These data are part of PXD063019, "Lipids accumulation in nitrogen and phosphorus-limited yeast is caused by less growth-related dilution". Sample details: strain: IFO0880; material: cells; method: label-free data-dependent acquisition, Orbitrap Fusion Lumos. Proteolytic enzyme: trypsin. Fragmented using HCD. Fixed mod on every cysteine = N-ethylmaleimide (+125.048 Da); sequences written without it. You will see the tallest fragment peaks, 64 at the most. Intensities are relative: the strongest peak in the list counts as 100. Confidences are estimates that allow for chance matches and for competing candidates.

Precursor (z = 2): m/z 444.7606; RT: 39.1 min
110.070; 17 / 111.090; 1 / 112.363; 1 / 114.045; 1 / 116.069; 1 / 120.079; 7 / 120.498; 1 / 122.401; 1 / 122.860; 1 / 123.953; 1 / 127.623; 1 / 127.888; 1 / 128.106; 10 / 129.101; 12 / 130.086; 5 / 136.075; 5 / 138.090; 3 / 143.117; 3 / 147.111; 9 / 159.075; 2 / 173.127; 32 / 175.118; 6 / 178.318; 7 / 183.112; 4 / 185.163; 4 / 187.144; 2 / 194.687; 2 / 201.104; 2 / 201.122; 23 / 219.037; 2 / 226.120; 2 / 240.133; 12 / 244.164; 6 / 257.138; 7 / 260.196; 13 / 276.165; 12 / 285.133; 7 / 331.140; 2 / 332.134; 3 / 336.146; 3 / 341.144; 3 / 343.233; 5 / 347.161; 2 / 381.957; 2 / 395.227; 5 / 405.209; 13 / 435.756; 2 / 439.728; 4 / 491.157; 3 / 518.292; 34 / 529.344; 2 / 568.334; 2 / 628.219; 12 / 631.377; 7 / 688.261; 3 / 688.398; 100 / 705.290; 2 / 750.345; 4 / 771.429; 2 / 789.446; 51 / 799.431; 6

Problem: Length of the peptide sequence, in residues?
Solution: It contains 8 residues.

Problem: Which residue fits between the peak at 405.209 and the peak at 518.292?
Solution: Observed 113.083, residue mass 113.084, matched to leucine or isoleucine (L/I).

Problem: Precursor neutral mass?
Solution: Subtract 1.00728 from the m/z and multiply the result by 2: 887.507 Da.

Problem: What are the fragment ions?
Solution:
m/z 175.118: y1 +R
m/z 276.165: y2 +T
m/z 405.209: y3 +E
m/z 518.292: y4 +L
m/z 631.377: y5 +L
m/z 688.398: y6 +G
m/z 789.446: y7 +T
m/z 395.227: y7^2
m/z 201.122: b2 +VT
m/z 771.429: y7-H2O
m/z 183.112: b2-H2O
m/z 240.133: b3-H2O
m/z 173.127: a2
m/z 435.756: parent-H2O^2
m/z 159.075: int. TG

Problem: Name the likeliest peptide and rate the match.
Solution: VTGLLETR
Confidence in the match: 99%

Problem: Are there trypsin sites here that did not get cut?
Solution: No.

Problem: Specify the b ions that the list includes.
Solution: b2.

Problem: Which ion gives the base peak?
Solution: m/z 688.398 represents y6, namely the last 6 residues (GLLETR), charge 1+.